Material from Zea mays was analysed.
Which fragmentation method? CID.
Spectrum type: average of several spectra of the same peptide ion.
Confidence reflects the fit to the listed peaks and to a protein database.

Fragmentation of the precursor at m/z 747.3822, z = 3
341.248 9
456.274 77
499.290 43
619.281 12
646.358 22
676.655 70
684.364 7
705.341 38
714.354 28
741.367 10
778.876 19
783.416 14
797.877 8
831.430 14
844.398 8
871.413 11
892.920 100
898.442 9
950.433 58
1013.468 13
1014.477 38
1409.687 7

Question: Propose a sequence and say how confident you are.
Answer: {"VLKDPMFPWLDDHFPVAGR": "99%"}

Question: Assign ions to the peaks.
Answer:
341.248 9 b3
456.274 77 b4
499.290 43 y5
619.281 12 unassigned
646.358 22 y6
676.655 70 y17(3+)
684.364 7 b6
705.341 38 y12(2+)
714.354 28 y18(3+)
741.367 10 prec-H2O(3+)
778.876 19 y13(2+)
783.416 14 y7
797.877 8 b13(2+)
831.430 14 b7
844.398 8 y14(2+)
871.413 11 b14(2+)
892.920 100 y15(2+)
898.442 9 y8
950.433 58 y16(2+)
1013.468 13 y9
1014.477 38 y17(2+)
1409.687 7 y12